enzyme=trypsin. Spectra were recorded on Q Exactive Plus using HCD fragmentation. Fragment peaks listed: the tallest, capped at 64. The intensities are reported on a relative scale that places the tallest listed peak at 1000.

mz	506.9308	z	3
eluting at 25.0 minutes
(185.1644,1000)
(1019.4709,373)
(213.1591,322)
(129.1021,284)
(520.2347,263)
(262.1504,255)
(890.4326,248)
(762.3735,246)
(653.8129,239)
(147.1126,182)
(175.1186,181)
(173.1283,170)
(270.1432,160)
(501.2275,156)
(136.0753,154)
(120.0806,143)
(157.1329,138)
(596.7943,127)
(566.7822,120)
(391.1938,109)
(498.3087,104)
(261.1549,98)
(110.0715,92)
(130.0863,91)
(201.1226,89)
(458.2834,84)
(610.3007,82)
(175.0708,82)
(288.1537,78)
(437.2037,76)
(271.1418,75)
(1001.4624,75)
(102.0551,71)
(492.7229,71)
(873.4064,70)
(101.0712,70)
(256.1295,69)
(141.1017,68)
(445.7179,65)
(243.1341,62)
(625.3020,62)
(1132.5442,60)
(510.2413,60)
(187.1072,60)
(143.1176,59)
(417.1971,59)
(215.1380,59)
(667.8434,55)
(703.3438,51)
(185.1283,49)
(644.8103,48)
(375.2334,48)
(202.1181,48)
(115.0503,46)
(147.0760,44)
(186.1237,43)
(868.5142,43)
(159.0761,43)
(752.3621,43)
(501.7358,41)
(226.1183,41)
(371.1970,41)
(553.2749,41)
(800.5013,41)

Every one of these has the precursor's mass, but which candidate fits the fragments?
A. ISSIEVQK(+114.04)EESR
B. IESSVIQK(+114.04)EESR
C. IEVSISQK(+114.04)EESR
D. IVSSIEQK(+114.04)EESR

The answer is IVSSIEQK(+114.04)EESR, option D.

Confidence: 99%
Assigned peaks: 185.1644 -> a2 | 1019.4709 -> y7 | 213.1591 -> b2 | 520.2347 -> y4 | 262.1504 -> y2 | 890.4326 -> y6 | 762.3735 -> y5 | 653.8129 -> y10²⁺ | 175.1186 -> y1 | 173.1283 -> int(SI-CO) | 270.1432 -> int(SSI-H2O) | 501.2275 -> y7-H2O²⁺ | 566.7822 -> y8²⁺ | 391.1938 -> y3 | 201.1226 -> int(SI) | 610.3007 -> y9²⁺ | 175.0708 -> int(SS) | 288.1537 -> int(SSI) | 437.2037 -> y6-NH3²⁺ | 1001.4624 -> y7-H2O | 102.0551 -> imm E | 873.4064 -> y6-NH3 | 101.0712 -> imm Q | 445.7179 -> y6²⁺ | 243.1341 -> int(IE) | 1132.5442 -> y8 | 510.2413 -> y7²⁺ | 187.1072 -> int(VS) | 417.1971 -> int(SSIE) | 215.1380 -> int(IE-CO) | 703.3438 -> y11²⁺ | 644.8103 -> y10-H2O²⁺ | 147.0760 -> int(SS-CO)